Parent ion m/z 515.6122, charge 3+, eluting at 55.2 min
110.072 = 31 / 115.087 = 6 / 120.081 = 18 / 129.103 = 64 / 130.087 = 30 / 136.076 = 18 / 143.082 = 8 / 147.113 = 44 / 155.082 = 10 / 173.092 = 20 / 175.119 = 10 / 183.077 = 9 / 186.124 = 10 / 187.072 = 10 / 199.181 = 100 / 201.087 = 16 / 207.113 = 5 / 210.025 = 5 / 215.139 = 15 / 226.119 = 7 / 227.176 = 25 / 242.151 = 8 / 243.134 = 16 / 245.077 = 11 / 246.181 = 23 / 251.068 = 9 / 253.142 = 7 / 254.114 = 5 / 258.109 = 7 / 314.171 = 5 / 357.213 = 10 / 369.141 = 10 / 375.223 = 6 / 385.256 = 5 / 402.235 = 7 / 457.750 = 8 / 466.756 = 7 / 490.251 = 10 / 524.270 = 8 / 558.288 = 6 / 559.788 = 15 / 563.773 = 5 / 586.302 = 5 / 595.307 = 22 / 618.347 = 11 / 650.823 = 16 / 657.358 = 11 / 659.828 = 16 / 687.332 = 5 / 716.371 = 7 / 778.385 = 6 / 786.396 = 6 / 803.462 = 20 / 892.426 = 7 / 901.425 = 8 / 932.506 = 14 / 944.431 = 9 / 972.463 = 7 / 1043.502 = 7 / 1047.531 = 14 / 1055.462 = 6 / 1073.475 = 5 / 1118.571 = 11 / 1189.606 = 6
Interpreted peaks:
mz,ion
115.087,internal AA-28
129.103,y1-18
130.087,y1-17
143.082,internal AA
147.113,y1
173.092,internal EA-28
183.077,internal EA-18
186.124,internal GK
187.072,internal AD
199.181,a2
201.087,internal EA
215.139,internal LE-28
227.176,b2
243.134,internal LE
245.077,internal DE
246.181,y2
258.109,internal AAD
314.171,internal LEA
357.213,y3-18
375.223,y3
402.235,y7^2
457.750,y8-18^2
466.756,y8^2
490.251,y4
524.270,y9^2
559.788,y10^2
586.302,y11-18^2
595.307,y11^2
618.347,y5
650.823,y12-18^2
659.828,y12^2
716.371,y13^2
803.462,y7
932.506,y8
1047.531,y9
1118.571,y10
1189.606,y11
Potential peptides:
- LLEAADEGKKDEVK (confidence 99%)
Modified residues: none
Calculated monoisotopic mass: 1543.8094 Da
Precursor mass error: +3.5 ppm
Matched intensity: 73%
Cleavages seen: 12 of 13
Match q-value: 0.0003
Precursor neutral mass: 1543.815 Da

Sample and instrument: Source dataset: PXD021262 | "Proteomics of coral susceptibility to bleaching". The enzyme used for digestion was trypsin. Acquired on Q Exactive with HCD.